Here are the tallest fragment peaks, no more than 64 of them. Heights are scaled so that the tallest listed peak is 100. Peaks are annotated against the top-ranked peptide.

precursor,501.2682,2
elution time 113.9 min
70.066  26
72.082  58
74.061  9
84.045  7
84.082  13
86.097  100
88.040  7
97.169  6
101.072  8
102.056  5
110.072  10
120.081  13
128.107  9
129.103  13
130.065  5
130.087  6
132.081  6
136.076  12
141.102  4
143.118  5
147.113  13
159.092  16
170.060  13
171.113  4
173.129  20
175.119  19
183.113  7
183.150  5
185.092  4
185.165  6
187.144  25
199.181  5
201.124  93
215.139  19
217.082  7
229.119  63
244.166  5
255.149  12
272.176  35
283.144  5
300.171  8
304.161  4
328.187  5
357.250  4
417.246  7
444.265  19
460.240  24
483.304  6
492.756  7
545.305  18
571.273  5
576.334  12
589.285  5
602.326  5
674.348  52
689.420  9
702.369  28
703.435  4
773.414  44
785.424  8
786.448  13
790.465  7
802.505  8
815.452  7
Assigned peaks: imm. V = 72.082 | imm. E-H2O = 84.045 | imm. L/I = 86.097 | a1 = 88.040 | imm. Q = 101.072 | imm. E = 102.056 | y1 = 175.119 | a2 = 201.124 | b2 = 229.119 | y2 = 304.161 | b3 = 328.187 | y3 = 417.246 | p-NH3²⁺ = 492.756 | y4 = 545.305 | y5 = 674.348 | y6 = 773.414
Ranking:
1. DLVEQLER	good, 95%
Formula: C42H72N12O16; Backbone bonds with an ion: 6 of 7; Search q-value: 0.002; Taxon: Drosophila melanogaster; Neutral mass: 1000.522 Da
Probably mixed in: WILEPTDK, charge 2, m/z 501.27; its peaks: y1 = 147.113 | b2 = 300.171 | y4 = 460.240 | y5 = 589.285 | y6 = 702.369 | y7 = 815.452

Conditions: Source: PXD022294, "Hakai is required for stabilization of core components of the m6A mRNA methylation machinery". The origin of the sample is Drosophila melanogaster. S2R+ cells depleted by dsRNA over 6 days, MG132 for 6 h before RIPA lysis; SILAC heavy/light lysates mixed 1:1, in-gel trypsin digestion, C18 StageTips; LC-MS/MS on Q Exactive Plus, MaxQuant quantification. Conditions of this sample: strain: S2R+; material: cells; genotype: control knockdown (lacZ dsRNA). Digest: trypsin. Fragmentation: HCD; instrument: Q Exactive Plus.